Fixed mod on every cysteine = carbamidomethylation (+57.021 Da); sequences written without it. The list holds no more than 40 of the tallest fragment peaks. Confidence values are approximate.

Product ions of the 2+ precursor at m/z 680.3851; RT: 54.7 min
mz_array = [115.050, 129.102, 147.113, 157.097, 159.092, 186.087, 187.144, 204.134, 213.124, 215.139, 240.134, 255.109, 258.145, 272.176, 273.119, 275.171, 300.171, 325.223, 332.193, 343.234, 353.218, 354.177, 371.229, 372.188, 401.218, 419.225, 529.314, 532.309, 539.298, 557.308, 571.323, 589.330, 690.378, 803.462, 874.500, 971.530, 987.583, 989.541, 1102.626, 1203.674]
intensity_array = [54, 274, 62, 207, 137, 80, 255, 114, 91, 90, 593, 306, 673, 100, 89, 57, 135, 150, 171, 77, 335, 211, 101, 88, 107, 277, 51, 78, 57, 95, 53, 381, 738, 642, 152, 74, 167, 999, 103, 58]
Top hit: GVTIWLTGLSGAGK (prob. 0.99)
Mods: none; Elemental formula: C62H102N16O18; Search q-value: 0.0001; Organism: Synechocystis sp.; Residues whose order the peaks leave open: G1-V2
Fragment assignments:
129.102,a2
147.113,y1
157.097,b2
159.092,imm W
186.087,GAG internal
187.144,TI-CO internal
204.134,y2
215.139,TI internal
240.134,b3-H2O
258.145,b3
272.176,IW-CO internal
273.119,SGAG internal
275.171,y3
300.171,IW internal
332.193,y4
343.234,a4
353.218,b4-H2O
371.229,b4
401.218,y5-H2O
419.225,y5
529.314,a5
532.309,y6
539.298,b5-H2O
557.308,b5
571.323,y7-H2O
589.330,y7
690.378,y8
803.462,y9
971.530,y10-H2O
989.541,y10
1102.626,y11
1203.674,y12

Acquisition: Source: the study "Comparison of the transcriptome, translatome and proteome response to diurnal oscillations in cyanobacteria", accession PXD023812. Species of origin: Synechocystis sp. PCC 6803 substr. GT-I. Experimental condition: strain: PCC 6803 substrain GT-I; material: cells; medium: BG-11; setting: turbidostat photobioreactor, artificial day-night light regime, 7% CO2. Peptides were produced with trypsin as the protease. Fragmentation was carried out by HCD, with Q Exactive HF as the instrument.